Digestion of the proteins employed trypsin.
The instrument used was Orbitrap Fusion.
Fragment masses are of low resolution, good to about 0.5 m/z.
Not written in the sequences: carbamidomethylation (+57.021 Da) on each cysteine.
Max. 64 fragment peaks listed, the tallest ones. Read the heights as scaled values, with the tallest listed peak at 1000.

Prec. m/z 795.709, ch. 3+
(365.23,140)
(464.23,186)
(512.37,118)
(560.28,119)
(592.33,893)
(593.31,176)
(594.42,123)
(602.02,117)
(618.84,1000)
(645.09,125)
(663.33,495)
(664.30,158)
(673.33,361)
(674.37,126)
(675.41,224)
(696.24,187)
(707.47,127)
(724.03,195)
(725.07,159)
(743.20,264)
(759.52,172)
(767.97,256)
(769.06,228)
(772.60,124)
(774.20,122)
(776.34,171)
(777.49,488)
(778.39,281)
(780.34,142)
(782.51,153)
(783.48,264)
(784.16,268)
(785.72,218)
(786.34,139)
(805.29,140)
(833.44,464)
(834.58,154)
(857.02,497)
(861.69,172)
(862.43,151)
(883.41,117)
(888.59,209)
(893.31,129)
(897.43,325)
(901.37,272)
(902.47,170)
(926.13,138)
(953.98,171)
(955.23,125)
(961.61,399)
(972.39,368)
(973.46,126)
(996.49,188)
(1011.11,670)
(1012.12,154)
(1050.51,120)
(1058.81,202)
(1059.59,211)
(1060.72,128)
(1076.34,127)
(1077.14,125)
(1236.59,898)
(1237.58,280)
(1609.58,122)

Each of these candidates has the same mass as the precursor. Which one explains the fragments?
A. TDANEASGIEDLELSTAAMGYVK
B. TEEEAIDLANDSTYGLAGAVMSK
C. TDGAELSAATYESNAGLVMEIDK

(B)

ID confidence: 0.99
What each peak is:
m/z 365.23: y3
m/z 464.23: y4
m/z 560.28: b5
m/z 592.33: y6
m/z 593.31: y6+i
m/z 645.09: b12^2
m/z 663.33: y7
m/z 664.30: y7+i
m/z 673.33: b6
m/z 674.37: b6+i
m/z 707.47: y14^2
m/z 743.20: y15^2
m/z 767.97: b14-H2O^2
m/z 776.34: y8
m/z 805.29: b15^2
m/z 833.44: y9
m/z 834.58: y9+i
m/z 857.02: y17^2
m/z 883.41: b8-H2O
m/z 888.59: b17-H2O^2
m/z 897.43: b17^2
m/z 901.37: b8
m/z 902.47: b8+i
m/z 926.13: b18^2
m/z 961.61: b19^2
m/z 972.39: b9
m/z 973.46: b9+i
m/z 996.49: y10
m/z 1011.11: b20^2
m/z 1076.34: b21^2
m/z 1609.58: b15